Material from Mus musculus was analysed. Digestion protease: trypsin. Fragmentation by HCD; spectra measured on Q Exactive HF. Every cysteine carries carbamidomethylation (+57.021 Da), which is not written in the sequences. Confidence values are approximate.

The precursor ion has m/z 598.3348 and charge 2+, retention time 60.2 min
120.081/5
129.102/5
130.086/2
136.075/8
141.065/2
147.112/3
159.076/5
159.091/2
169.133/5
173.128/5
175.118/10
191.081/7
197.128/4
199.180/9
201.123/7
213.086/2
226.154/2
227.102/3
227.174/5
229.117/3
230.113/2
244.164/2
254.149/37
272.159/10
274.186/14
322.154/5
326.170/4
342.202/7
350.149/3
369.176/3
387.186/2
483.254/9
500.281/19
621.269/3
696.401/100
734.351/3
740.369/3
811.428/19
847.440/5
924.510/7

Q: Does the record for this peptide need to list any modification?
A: No reportable modification.

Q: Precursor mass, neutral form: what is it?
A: 1194.655 Da; that is (m/z − 1.00728) times 2.

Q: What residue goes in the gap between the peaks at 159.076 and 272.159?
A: The spacing comes out at 113.083. That corresponds to leucine or isoleucine (L/I), residue mass 113.084.

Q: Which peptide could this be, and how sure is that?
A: ASLLDPVPEVR
Confidence in the match: near certain, 99%
Could also be: n/a

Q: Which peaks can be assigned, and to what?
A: b2-H2O at 141.065; b2 at 159.076; PV-CO internal at 169.133; SL-CO internal at 173.128; y1 at 175.118; PV internal at 197.128; LL-CO internal at 199.180; SL internal at 201.123; DP internal at 213.086; PE internal at 227.102; LL internal at 227.174; LD internal at 229.117; a3 at 244.164; b3-H2O at 254.149; b3 at 272.159; y2 at 274.186; LDP internal at 326.170; LLD internal at 342.202; y4-NH3 at 483.254; y7 at 811.428; y8 at 924.510